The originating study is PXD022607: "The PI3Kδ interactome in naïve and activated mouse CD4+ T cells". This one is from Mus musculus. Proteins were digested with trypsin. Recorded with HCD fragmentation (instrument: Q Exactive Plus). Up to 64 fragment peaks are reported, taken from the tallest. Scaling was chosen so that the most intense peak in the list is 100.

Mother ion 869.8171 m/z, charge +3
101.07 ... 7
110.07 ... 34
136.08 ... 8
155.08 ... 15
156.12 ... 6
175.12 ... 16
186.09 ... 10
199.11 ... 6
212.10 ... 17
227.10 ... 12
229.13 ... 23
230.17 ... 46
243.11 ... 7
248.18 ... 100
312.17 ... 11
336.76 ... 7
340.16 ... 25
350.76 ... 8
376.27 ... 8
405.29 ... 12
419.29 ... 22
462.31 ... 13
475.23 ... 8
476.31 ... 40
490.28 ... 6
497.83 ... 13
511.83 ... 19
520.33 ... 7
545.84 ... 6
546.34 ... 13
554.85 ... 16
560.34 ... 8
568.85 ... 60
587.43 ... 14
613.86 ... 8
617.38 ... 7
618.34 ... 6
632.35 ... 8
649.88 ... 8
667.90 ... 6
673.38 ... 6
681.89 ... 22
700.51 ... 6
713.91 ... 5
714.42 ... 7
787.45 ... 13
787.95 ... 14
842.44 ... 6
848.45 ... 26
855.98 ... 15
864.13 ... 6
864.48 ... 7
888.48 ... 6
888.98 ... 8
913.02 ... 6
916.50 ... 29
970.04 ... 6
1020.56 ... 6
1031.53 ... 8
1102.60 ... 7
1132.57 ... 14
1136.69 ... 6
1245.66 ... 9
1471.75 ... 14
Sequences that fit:
- [TMT6plex]-K[TMT6plex]IHNANPELTDGQIQAMLR (high)
PTMs: a TMT 6/10/11-plex tag on the N-terminus and a TMT 6/10/11-plex tag on K1 | Chemical formula: C107[13C]8H193N31[15N]2O33S | Calculated monoisotopic mass: 2606.4368 Da | Explained intensity: 44% | Bonds covered: 14 of 18 | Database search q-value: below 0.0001 | Organism: Mus musculus | Measured neutral mass: 2606.429 Da
Matched peaks: 568.85 b6(2+), 230.17 intact tag, 476.31 b4(2+), 110.07 immonium H, 916.50 y8, 419.29 b3(2+), 681.89 b8(2+), 511.83 b5(2+), 175.12 y1, 1471.75 y13, 587.43 b1, 1132.57 y10, 1245.66 y11, 350.76 b2(2+), 1031.53 y9, 560.34 b6-17(2+), 101.07 immonium Q, 617.38 b7(2+), 1136.69 b6, 700.51 b2, 618.34 y5, 490.28 y4, 673.38 b8-17(2+)